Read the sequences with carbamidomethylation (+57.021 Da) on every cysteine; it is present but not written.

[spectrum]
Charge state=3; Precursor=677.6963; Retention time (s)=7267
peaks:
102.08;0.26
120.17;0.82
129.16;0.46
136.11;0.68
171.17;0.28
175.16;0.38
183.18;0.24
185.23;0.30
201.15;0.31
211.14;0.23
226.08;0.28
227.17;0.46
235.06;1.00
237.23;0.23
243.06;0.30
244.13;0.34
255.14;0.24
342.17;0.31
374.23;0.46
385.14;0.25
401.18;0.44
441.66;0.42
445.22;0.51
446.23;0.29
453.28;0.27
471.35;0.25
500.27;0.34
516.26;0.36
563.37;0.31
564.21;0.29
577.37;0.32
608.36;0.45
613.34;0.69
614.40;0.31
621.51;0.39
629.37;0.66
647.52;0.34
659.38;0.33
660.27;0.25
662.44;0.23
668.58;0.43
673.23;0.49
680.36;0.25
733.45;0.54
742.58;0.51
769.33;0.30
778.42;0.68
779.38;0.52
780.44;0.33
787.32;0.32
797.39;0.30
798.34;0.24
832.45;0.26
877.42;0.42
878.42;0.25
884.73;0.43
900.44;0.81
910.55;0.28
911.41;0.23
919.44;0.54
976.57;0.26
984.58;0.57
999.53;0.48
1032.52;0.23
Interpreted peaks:
120.17	F immonium
175.16	y1
227.17	a2
237.23	b2-H2O
255.14	b2
342.17	b3
401.18	y3
453.28	b4-H2O
471.35	b4
516.26	y4
629.37	y5
673.23	b6
680.36	y11(2+)
742.58	y6
984.58	y8
Interpretation: (+42.01)-VLSESDFQVNQLLDILR (confidence 90%)
Modifications: acetylation on the N-terminus
Precursor error: -0.7 ppm
Backbone bonds with an ion: 10 of 16
Observed mass: 2030.067 Da
Order taken from the database: V1-L2, S5-D6, F7-V9, N10-Q11

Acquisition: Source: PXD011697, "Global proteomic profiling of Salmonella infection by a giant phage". Experimental condition: organism: Salmonella enterica serovar Typhimurium; material: cells; medium: M9CA medium with glucose. The proteins underwent trypsin digestion. Instrument: Orbitrap Fusion Lumos. MS2 resolution: low (0.5 m/z tolerance).